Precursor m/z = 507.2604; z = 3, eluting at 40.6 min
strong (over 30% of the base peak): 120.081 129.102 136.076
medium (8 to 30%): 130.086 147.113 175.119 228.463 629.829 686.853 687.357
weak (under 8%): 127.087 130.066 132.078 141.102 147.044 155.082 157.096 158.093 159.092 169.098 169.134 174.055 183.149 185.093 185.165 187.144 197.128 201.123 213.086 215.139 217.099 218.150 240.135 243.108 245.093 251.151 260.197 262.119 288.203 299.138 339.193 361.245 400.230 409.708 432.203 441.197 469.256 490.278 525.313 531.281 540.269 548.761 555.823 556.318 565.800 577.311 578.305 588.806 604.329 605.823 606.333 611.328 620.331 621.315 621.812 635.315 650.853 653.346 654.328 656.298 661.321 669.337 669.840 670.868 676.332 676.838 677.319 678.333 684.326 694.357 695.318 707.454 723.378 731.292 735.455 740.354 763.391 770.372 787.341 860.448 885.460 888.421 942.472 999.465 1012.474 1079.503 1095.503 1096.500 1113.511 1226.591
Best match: FNQNRPWSETIK 0.99
Modified residues: none | Error: +0.9 ppm | Explained intensity: 47% | Species: Homo sapiens | Precursor neutral mass: 1518.759 Da | Order not shown by the fragments: N4-R5
Explained peaks: 120.081 -> immonium F, 129.102 -> y1-H2O+, 130.086 -> y1-NH3+, 147.113 -> y1+, 159.092 -> immonium W, 245.093 -> b2-NH3+, 260.197 -> y2+, 262.119 -> b2+, 361.245 -> y3+, 490.278 -> y4+, 565.800 -> y9++, 577.311 -> y5+, 621.315 -> y10-NH3++, 621.812 -> y10-NH3++ 13C, 629.829 -> y10++, 678.333 -> b11-H2O++, 686.853 -> y11++, 687.357 -> y11++ 13C, 740.354 -> b6-NH3+, 763.391 -> y6+, 860.448 -> y7+, 1012.474 -> b8-H2O+

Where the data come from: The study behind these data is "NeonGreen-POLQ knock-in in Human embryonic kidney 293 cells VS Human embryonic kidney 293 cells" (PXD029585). Organism of origin: Homo sapiens. The sample: strain: HEK-293T; material: nuclear extract; extract: mNeonGreen-Trap immunoprecipitation. The digest was prepared with trypsin. MS instrument: Orbitrap Exploris 480 | fragmentation: HCD.